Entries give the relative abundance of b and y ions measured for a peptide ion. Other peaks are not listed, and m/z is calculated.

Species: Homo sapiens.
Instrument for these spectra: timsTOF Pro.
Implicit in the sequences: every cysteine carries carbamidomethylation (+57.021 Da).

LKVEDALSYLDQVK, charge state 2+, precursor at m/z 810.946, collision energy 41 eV
* [246.181:61] = y2+
* [341.255:37] = b3+
* [374.240:64] = y3+
* [470.297:36] = b4+
* [489.267:36] = y4+
* [585.324:60] = b5+
* [602.351:25] = y5+
* [656.361:68] = b6+
* [765.414:100] = y6+
* [769.445:56] = b7+
* [852.446:72] = y7+
* [856.477:53] = b8+
* [965.530:39] = y8+
* [1019.541:27] = b9+
* [1036.567:51] = y9+
* [1151.594:32] = y10+
* [1247.652:27] = b11+
* [1280.637:86] = y11+
* [1379.705:39] = y12+
* [1474.779:46] = b13+

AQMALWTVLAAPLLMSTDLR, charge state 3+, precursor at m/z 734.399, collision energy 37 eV
* [288.203:100] = y2+
* [402.181:35] = b4+
* [515.265:22] = b5+
* [523.289:44] = y9++
* [591.310:33] = y5+
* [701.344:34] = b6+
* [722.350:50] = y6+
* [802.392:29] = b7+
* [835.434:73] = y7+
* [901.460:56] = b8+
* [948.518:14] = y8+
* [1014.544:40] = b9+
* [1045.571:58] = y9+
* [1085.581:18] = b10+
* [1116.608:16] = y10+
* [1187.645:51] = y11+
* [1300.729:43] = y12+

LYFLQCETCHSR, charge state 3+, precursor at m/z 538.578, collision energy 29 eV
* [262.151:42] = y2+
* [277.155:48] = b2+
* [399.210:45] = y3+
* [424.223:17] = b3+
* [539.214:37] = y8++
* [559.241:26] = y4+
* [595.756:67] = y9++
* [660.288:100] = y5+
* [669.290:45] = y10++
* [750.822:45] = y11++
* [789.331:34] = y6+
* [949.361:38] = y7+
* [1077.420:48] = y8+
* [1190.504:25] = y9+

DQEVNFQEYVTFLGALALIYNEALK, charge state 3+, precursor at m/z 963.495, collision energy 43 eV
* [586.247:100] = b5+
* [737.383:67] = y6+
* [850.467:79] = y7+
* [1147.672:99] = y10+
* [1275.731:47] = y12+

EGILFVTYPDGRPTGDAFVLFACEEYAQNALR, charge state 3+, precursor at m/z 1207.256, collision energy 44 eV
* [300.155:25] = b3+
* [601.342:25] = y5+
* [662.801:100] = y11++
* [760.424:58] = b7+
* [1075.052:27] = b20++
* [1093.527:32] = y9+
* [1214.589:11] = y21++
* [1349.140:42] = y24++

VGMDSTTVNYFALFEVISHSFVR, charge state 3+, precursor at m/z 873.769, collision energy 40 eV
* [403.165:36] = b4+
* [421.256:75] = y3+
* [490.197:68] = b5+
* [591.244:47] = b6+
* [610.825:72] = y10++
* [645.347:89] = y5+
* [692.292:77] = b7+
* [702.885:54] = y12++
* [732.379:32] = y6+
* [776.420:72] = y13++
* [791.360:44] = b8+
* [845.463:70] = y7+
* [857.951:79] = y14++
* [914.973:71] = y15++
* [944.531:83] = y8+
* [964.507:88] = y16++
* [1015.031:100] = y17++
* [1065.555:60] = y18++
* [1068.467:32] = b10+
* [1073.574:26] = y9+
* [1109.071:58] = y19++
* [1166.584:61] = y20++
* [1220.642:57] = y10+
* [1260.615:32] = y22++
* [1286.572:50] = b12+
* [1333.726:60] = y11+
* [1551.832:25] = y13+

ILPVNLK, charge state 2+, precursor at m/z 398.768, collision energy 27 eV
* [227.175:24] = b2+
* [374.240:26] = y3+
* [473.308:94] = y4+
* [537.340:17] = b5+
* [570.361:100] = y5+
* [683.445:18] = y6+

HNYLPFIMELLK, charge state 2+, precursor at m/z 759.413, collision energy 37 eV
* [415.172:58] = b3+
* [502.324:23] = y4+
* [528.257:36] = b4+
* [772.378:100] = b6+
* [885.462:52] = b7+
* [1103.653:48] = y9+
* [1258.629:52] = b10+
* [1266.717:72] = y10+